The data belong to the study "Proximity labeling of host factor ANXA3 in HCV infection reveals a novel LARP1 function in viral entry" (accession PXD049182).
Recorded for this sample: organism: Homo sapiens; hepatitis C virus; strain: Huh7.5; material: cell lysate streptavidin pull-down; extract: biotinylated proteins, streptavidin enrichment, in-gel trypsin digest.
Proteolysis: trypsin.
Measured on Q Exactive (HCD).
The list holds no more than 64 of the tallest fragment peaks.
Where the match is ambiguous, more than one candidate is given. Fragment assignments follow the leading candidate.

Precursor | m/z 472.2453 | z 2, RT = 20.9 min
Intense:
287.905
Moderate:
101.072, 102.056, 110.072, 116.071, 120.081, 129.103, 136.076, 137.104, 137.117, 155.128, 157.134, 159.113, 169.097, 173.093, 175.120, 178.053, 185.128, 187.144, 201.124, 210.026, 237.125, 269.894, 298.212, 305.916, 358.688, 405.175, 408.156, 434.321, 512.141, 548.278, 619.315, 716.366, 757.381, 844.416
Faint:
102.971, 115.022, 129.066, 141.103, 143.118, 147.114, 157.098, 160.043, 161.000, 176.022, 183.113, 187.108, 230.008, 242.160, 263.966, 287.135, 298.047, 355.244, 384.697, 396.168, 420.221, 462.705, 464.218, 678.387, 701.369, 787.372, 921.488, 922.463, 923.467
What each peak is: y(1) +K(+8) 155.128 | y(2) +S 242.160 | y(3) +L 355.244 | y(7) 757.381 | y(8) +S 844.416 | b(2) +VS 187.108 | y(1)-H2O 137.117 | b(2)-H2O 169.097 | a(2) 159.113 | imm E 102.056
Plausible peptides: {"VSGETDLSK(+8)": "moderate"}